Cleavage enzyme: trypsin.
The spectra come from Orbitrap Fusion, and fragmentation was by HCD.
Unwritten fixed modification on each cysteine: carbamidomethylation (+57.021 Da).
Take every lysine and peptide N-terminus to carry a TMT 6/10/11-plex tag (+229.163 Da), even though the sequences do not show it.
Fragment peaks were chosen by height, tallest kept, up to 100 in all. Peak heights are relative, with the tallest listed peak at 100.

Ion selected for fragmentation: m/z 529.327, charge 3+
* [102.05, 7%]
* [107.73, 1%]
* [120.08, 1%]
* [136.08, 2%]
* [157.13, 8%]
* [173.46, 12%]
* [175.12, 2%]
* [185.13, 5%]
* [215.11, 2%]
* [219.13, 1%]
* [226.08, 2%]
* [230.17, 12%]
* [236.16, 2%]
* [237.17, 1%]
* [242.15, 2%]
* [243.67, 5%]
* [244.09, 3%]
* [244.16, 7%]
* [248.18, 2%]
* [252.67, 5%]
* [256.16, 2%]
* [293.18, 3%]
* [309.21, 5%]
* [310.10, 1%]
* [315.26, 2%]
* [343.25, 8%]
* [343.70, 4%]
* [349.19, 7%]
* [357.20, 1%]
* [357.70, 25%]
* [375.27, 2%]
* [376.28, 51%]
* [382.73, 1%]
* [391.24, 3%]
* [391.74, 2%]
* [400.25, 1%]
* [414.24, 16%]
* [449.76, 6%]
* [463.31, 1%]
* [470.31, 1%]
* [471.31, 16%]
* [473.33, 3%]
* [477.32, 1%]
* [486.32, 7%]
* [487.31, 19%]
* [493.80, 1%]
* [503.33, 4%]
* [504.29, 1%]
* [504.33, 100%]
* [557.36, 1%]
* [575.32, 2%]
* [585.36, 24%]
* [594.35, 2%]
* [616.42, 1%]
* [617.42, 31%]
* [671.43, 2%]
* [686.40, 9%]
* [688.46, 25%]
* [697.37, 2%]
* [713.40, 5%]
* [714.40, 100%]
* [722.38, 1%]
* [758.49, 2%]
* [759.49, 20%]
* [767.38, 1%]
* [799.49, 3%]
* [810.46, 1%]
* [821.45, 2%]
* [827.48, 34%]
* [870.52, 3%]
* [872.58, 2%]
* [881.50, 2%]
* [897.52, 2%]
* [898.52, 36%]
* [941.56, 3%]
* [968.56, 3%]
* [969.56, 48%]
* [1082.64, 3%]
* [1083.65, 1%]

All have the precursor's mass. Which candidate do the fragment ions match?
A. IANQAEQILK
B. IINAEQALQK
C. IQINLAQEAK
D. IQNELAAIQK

Option D, IQNELAAIQK. Compare the matched b and y ions: 2 for A, 10 for B, 3 for C and 16 for D.

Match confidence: very strong
Interpreted peaks: b4 (714.40) | y2 (504.33) | y1 (376.28) | b7 (969.56) | b6 (898.52) | b5 (827.48) | y3 (617.42) | y4 (688.46) | b3 (585.36) | y5 (759.49) | y2-NH3 (487.31) | b2 (471.31) | intact tag (230.17) | a4 (686.40) | b1 (343.25) | int LA-CO (157.13) | y2-NH3 2+ (244.16) | y2-H2O (486.32) | Imm-E (102.05) | y3 2+ (309.21) | y2 2+ (252.67) | int LA (185.13) | a5 (799.49) | b8 (1082.64) | int NE (244.09) | a6 (870.52) | a7 (941.56) | int NE-H2O (226.08) | y6 (872.58) | a1 (315.26) | int LAA (256.16) | y4-NH3 (671.43) | int IQ (242.15) | b6-NH3 (881.50) | b4-NH3 (697.37) | b5-NH3 (810.46) | a3 (557.36)